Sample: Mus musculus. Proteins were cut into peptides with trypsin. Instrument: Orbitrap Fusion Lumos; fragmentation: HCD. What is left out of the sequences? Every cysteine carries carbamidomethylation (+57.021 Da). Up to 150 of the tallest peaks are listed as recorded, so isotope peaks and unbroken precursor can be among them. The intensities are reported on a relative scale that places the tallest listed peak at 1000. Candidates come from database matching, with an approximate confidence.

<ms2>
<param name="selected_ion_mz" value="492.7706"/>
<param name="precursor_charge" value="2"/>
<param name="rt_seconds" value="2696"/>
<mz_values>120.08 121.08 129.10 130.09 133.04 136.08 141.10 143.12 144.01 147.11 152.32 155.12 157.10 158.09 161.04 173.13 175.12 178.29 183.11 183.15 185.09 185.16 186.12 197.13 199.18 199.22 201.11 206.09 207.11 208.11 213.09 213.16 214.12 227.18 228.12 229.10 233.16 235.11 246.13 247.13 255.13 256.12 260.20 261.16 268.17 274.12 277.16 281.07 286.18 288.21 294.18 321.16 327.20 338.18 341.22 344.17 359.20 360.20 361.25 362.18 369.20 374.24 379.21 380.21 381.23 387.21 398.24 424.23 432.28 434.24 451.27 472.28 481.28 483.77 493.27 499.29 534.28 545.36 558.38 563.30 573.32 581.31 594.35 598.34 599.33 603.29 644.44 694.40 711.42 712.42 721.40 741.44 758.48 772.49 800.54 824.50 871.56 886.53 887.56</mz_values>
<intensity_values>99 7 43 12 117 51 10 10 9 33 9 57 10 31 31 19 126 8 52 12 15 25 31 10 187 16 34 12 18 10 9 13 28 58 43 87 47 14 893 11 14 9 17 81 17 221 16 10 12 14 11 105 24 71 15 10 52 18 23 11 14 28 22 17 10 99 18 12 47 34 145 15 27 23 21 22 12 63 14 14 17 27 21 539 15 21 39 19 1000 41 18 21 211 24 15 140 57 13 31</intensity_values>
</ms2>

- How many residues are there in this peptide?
  A total of 7 residues.

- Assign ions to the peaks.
  y1 175.12
y2 338.18
y3 451.27
y4 598.34
y5 711.42
y6 824.50
b2 274.12
b3 387.21
b4 534.28
y1-NH3 158.09
y2-NH3 321.16
y3-NH3 434.24
y4-NH3 581.31
y5-NH3 694.40
b3-H2O 369.20
a1 133.04
a2 246.13
precursor-H2O 2+ 483.77
internal LL-CO 199.18
internal LL 227.18
internal LF-CO 233.16
internal LF 261.16
internal LLF 374.24
imm(F) 120.08
imm(Y) 136.08
imm(F) 13C 121.08
a2 13C 247.13
y5 13C 712.42

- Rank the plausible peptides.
  1. CLLFIYR 99%

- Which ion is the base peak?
  What appears at m/z 711.42 is y5, namely the last 5 residues (LFIYR), charge 1+.

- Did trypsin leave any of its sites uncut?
  No.

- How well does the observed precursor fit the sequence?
  Theoretical m/z = 492.7704, thus error = +0.4 ppm.

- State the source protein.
  UDP-glucuronosyltransferase 2B17 (Ugt2b17, P17717), residues 512 to 518; it is shared, with other genes numbering 3.